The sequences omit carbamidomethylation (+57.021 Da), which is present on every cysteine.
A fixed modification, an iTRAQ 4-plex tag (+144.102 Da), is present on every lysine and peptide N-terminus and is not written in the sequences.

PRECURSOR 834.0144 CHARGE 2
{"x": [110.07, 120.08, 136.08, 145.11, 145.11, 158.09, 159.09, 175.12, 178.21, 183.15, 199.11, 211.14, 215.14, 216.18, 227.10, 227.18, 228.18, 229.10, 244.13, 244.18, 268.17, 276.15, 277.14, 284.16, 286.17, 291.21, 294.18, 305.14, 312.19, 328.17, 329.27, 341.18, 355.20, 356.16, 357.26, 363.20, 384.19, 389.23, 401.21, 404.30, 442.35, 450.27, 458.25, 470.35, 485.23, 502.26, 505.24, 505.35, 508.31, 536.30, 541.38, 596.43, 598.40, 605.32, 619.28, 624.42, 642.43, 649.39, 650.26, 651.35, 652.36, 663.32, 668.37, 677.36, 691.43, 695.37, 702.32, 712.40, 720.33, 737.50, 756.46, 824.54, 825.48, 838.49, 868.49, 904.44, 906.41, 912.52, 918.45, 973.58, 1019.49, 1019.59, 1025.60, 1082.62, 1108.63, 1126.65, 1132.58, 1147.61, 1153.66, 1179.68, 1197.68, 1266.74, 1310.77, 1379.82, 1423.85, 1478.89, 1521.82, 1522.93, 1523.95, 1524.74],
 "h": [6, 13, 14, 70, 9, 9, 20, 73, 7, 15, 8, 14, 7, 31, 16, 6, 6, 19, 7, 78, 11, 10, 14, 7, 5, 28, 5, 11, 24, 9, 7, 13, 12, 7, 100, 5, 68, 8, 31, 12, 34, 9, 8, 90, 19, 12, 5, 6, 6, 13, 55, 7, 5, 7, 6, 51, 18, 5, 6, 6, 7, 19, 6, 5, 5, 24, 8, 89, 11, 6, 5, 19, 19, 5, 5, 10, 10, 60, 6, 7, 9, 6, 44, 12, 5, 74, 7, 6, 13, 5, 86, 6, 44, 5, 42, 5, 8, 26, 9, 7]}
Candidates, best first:
* VLLATLSIPITPER, probability 99%
PTMs: only the fixed ones; Calculated monoisotopic mass: 1666.0151 Da; Precursor error: -0.5 ppm; Cleavages seen: 11 of 13; Protein match: Eukaryotic translation initiation factor 3 subunit A (Eif3a, P23116); Protein positions: 322-335; Species: Mus musculus; Observed mass: 1666.014 Da
Annotation:
145.11 → intact tag
158.09 → y1-NH3
175.12 → y1
183.15 → int(IP-CO)
199.11 → int(TP)
211.14 → int(IP)
215.14 → int(TL)
216.18 → a1
227.10 → int(PE)
227.18 → int(LL)
244.18 → b1
268.17 → int(LAT-H2O)
286.17 → int(LAT)
294.18 → int(PIT-H2O)
312.19 → int(PIT)
329.27 → a2
357.26 → b2
384.19 → y3-NH3
401.21 → y3
442.35 → a3
470.35 → b3
485.23 → y4-NH3
502.26 → y4
541.38 → b4
624.42 → b5-H2O
642.43 → b5
695.37 → y6-NH3
712.40 → y6
737.50 → b6-H2O
824.54 → b7-H2O
825.48 → y7
912.52 → y8
1025.60 → y9
1108.63 → y10-H2O
1126.65 → y10
1179.68 → y11-H2O
1197.68 → y11
1310.77 → y12
1423.85 → y13

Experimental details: Sample: Mus musculus. The sample: material: sperm; itraq mix: Cmtm4 knockout and wild type. Peptides were generated by digestion with trypsin. Instrument | Q Exactive.